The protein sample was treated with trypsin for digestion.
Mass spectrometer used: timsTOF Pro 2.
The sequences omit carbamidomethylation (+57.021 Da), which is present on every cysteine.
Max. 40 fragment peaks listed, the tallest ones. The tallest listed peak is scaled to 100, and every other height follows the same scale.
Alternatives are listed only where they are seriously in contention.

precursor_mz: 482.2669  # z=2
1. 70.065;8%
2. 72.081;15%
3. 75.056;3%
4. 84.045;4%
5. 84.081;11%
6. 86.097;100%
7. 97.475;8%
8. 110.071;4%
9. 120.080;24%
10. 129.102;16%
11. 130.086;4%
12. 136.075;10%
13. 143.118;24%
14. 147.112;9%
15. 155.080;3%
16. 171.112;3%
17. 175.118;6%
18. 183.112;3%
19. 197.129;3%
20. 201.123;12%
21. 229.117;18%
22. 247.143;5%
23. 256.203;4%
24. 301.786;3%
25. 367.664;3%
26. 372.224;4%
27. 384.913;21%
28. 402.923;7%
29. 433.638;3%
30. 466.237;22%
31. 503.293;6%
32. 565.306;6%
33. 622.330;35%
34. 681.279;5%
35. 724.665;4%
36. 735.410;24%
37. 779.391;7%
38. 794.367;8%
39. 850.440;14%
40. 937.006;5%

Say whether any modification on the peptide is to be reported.
No modification to report.

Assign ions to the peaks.
175.118,y1
466.237,y4
565.306,y5
622.330,y6
735.410,y7
850.440,y8
229.117,b2
201.123,a2
143.118,internal LG-CO
171.112,internal LG
72.081,imm V
86.097,imm L/I
136.075,imm Y

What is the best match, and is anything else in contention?
IDLGVGAYR
Chance of being right: 99%
Not ruled out: n/a

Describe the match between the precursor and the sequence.
A theoretical m/z of 482.2665 puts the error at +0.7 ppm.